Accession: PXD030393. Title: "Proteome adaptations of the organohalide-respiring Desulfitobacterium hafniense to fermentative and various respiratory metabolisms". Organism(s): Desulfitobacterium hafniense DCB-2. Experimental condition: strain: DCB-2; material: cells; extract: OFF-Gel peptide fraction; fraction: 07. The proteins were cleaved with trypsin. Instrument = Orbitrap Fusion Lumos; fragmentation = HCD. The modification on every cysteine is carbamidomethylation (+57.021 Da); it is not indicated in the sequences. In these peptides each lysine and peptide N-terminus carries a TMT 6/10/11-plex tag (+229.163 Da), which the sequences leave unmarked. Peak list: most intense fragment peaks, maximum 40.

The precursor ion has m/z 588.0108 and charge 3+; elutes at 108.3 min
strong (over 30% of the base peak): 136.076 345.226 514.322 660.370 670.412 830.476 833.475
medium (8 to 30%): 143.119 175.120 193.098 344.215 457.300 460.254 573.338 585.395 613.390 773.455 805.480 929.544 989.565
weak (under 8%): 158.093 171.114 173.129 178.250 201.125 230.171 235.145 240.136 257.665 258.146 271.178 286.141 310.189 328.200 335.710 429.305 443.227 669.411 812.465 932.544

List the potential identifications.
NIGVGYVGISLDGLR
Confidence: 0.99

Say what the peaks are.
[(136.076, "Imm-Y"), (143.119, "internal IG-CO"), (158.093, "y1-NH3"), (171.114, "internal IG"), (173.129, "internal IS-CO"), (175.120, "y1"), (201.125, "internal IS"), (230.171, "whole tag"), (240.136, "internal GIS-H2O"), (258.146, "internal GIS"), (271.178, "y2-NH3"), (286.141, "internal LDG"), (328.200, "y3-NH3"), (344.215, "b1"), (345.226, "y3"), (429.305, "a2"), (443.227, "y4-NH3"), (457.300, "b2"), (460.254, "y4"), (514.322, "b3"), (573.338, "y5"), (585.395, "a4"), (613.390, "b4"), (660.370, "y6"), (670.412, "b5"), (773.455, "y7"), (805.480, "a6"), (812.465, "y8-H2O"), (830.476, "y8"), (833.475, "b6"), (929.544, "y9"), (932.544, "b7"), (989.565, "b8")]

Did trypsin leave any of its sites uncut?
The peptide contains none.

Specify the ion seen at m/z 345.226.
m/z 345.226 is assigned as y3, that is, the last 3 residues (GLR), charge 1+.

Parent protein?
Mycofactocin maturase MftC (Dhaf_3352, B8G2M0), residues 133 to 147.